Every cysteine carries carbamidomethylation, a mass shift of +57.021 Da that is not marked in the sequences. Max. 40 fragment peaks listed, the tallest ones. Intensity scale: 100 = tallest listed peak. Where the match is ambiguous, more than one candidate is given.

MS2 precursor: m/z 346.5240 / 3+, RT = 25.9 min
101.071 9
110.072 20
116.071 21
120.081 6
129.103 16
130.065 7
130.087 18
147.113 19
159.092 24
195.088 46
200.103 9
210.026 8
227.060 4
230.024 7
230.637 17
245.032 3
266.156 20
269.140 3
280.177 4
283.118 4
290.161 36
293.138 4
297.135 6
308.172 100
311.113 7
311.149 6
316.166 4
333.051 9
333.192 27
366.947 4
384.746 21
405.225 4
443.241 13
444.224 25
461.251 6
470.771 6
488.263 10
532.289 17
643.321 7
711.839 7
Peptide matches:
* HGIPTAQWK (near certain, 99%)
Formula: C48H72N14O12 | Explained intensity: 70% | Source protein: Trifunctional purine biosynthetic protein adenosine-3 (GART, P22102) | Location: 117-125 | Neutral mass: 1036.550 Da
Ions assigned: immonium Q at 101.071, immonium H at 110.072, y1-H2O at 129.103, y1-NH3 at 130.087, y1 at 147.113, immonium W at 159.092, b2 at 195.088, internal-AQ at 200.103, a3 at 280.177, b3-H2O at 290.161, b3 at 308.172, y2-NH3 at 316.166, y2 at 333.192, b4 at 405.225, y3-H2O at 443.241, y3-NH3 at 444.224, y3 at 461.251, b5-H2O at 488.263, y4 at 532.289

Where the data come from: This sample is of Homo sapiens origin. The protease used was trypsin. Note that fragmentation was by HCD.